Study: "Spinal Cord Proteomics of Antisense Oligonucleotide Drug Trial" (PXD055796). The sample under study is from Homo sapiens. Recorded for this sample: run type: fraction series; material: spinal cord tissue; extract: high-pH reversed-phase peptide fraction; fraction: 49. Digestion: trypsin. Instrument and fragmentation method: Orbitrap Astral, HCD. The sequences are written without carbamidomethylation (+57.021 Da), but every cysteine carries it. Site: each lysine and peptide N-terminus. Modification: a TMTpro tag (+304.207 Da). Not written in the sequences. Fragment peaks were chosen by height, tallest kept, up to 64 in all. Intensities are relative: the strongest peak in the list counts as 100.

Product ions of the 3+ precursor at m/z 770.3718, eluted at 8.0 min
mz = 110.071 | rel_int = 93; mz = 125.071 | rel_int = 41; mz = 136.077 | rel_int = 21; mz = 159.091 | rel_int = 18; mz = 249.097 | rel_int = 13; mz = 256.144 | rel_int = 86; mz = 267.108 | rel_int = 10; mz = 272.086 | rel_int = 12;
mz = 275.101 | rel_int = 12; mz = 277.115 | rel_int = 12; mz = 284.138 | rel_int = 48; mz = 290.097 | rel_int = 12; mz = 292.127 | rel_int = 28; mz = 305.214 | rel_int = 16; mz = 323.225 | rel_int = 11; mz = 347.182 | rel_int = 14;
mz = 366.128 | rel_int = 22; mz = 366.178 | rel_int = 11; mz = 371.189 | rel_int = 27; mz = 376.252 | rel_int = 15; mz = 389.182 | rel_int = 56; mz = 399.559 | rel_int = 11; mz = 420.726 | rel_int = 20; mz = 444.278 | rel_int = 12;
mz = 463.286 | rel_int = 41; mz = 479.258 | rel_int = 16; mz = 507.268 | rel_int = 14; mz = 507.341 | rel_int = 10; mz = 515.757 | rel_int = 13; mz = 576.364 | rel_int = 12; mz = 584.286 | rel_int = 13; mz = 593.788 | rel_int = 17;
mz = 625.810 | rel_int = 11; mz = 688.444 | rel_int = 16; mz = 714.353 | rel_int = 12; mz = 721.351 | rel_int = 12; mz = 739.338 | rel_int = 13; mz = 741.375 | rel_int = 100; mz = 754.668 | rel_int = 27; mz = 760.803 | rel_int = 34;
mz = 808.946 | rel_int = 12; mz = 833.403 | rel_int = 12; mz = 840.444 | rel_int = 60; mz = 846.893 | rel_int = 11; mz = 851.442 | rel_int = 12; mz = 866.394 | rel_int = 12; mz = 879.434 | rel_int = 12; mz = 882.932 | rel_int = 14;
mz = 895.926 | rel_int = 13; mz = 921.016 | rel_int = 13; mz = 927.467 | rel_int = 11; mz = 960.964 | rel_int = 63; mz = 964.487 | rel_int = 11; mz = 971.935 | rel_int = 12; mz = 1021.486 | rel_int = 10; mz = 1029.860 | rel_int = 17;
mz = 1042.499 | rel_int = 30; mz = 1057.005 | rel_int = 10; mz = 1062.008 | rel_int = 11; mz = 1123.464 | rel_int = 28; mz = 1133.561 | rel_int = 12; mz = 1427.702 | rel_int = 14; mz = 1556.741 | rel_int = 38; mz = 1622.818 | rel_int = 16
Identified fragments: 292.13 -> y2 +WS, 389.18 -> y3 +P, 376.25 -> b1 +A, 463.29 -> b2 +S, 741.38 -> b4 +YD, 840.44 -> b5 +V, 927.47 -> b6 +S, 1042.50 -> b7 +D, 1427.70 -> b11, 1556.74 -> b12 +E, 960.96 -> b15 2+ +HVQ, 249.10 -> int(EH-H2O), 256.14 -> int(PW-CO), 267.11 -> int(EH), 272.09 -> int(SDS-H2O), 284.14 -> int(PW), 290.10 -> int(SDS), 366.13 -> int(SYD), 366.18 -> int(EHV), 479.26 -> int(LEHV), 110.07 -> H immonium, 136.08 -> Y immonium, 159.09 -> W immonium, 305.21 -> intact tag
ID: ASYDVSDSGQLEHVQPWS
P(correct): 0.99
Also possible: nothing close
PTMs: only the fixed ones
Error: +0.1 ppm
Cleavages seen: 10 of 17
Protein match: ATP-dependent 6-phosphofructokinase, platelet type (PFKP, Q01813)
Observed mass: 2308.094 Da
Peptide ends: one end was not made by the enzyme